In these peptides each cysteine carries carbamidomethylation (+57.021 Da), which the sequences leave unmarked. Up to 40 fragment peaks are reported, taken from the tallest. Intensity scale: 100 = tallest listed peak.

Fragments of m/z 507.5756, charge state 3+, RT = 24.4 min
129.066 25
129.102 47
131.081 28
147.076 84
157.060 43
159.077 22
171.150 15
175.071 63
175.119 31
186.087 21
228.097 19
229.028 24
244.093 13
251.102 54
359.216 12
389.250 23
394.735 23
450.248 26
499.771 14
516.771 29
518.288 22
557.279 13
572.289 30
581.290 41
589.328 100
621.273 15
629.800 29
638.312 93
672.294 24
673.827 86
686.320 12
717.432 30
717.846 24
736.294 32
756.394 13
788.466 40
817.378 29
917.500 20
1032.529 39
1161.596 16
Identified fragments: 589.328 [y(5)]; 638.312 [y(11)^2]; 673.827 [y(12)^2]; 147.076 [a(2)]; 175.071 [b(2)]; 157.060 [b(2)-18]; 581.290 [y(10)^2]; 788.466 [y(7)]; 1032.529 [y(9)]; 175.119 [y(1)]; 717.432 [y(6)]; 572.289 [y(10)-18^2]; 629.800 [y(11)-17^2]; 516.771 [y(9)^2]; 131.081 [internal SA-28]; 450.248 [y(8)-18^2]; 389.250 [y(3)]; 394.735 [y(7)^2]; 518.288 [y(4)]; 159.077 [internal SA]; 186.087 [internal AN]; 917.500 [y(8)]; 228.097 [b(3)-18]; 244.093 [internal NE]; 359.216 [y(6)^2]
Call: SSANEDEAKAETIR (very high)
Elemental formula: C60H101N19O27 | Theoretical neutral mass: 1519.7114 Da | Precursor mass error: -4.2 ppm | Intensity explained: 73% | Backbone bonds with an ion: 11 of 13 | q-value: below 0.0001 | Order not fixed by the main ion series: T12-I13

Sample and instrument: The sample material stems from Homo sapiens. Recorded for this sample: material: frontal cortex; clinical group: Alzheimer's disease. Proteins were proteolysed with trypsin. Instrument: Orbitrap Eclipse (fragmentation by HCD).